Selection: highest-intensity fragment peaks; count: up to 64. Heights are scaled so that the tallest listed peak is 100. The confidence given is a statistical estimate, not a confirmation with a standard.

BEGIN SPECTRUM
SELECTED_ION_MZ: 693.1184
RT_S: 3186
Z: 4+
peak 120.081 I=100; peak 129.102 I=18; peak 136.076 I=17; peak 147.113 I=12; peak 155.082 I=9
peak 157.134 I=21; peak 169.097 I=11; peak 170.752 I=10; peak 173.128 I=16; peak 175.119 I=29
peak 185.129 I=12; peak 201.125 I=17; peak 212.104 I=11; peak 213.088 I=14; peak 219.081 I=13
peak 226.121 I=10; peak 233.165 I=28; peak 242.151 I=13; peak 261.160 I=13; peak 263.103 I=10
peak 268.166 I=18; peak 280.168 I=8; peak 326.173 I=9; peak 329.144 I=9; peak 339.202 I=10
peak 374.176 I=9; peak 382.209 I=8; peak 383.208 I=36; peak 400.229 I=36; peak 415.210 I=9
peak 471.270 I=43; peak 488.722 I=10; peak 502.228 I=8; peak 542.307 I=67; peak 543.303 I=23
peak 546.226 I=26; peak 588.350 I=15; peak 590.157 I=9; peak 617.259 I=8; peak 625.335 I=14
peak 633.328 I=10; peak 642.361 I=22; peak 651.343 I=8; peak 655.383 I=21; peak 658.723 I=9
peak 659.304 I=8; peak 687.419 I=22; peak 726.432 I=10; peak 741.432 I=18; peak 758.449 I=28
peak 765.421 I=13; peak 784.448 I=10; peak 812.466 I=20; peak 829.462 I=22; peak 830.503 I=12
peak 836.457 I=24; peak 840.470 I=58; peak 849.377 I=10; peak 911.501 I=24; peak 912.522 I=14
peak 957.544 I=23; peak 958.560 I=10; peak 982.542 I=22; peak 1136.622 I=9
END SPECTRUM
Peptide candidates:
#1 FLNPAVVAPDAFDIVAM(ox)AAGGALAAPQR - good
Molecular formula: C125H197N33O36S
Theoretical neutral mass: 2768.4320 Da
Error: +4.5 ppm
Share of listed intensity explained: 61%
Bond coverage: 13 of 27
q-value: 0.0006
Protein's organism: Homo sapiens
Measured neutral mass: 2768.444 Da
Residues the ladder does not order: F1-L2, N3-V6, P9-M17, P26-Q27
Ion assignments: immonium F 120.081; internal AL-CO 157.134; internal PA 169.097; y1 175.119; internal AL 185.129; internal NP 212.104; internal PD 213.088; internal AM(ox) 219.081; internal PQ 226.121; a2 233.165; internal GAL 242.151; b2 261.160; internal FD 263.103; internal PAV 268.166; internal NPAV 382.209; y3-NH3 383.208; y3 400.229; y4 471.270; y5 542.307; b6-NH3 625.335; b6 642.361; y6 655.383; internal PDAFDI 659.304; y7 726.432; b7 741.432; b8 812.466; y9 840.470; y10 911.501; y11 982.542; y13-CH4SO 1136.622

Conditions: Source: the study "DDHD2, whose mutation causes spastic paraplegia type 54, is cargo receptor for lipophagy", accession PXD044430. The sample is from Homo sapiens. Sample conditions: strain: 293T; material: cell lysate; genotype: FLAG-DDHD2 overexpression; treatment: oleic acid; extract: anti-FLAG immunoprecipitation. Proteins were proteolysed with trypsin. The measurements used Orbitrap Fusion Lumos as the mass spectrometer and HCD for fragmentation.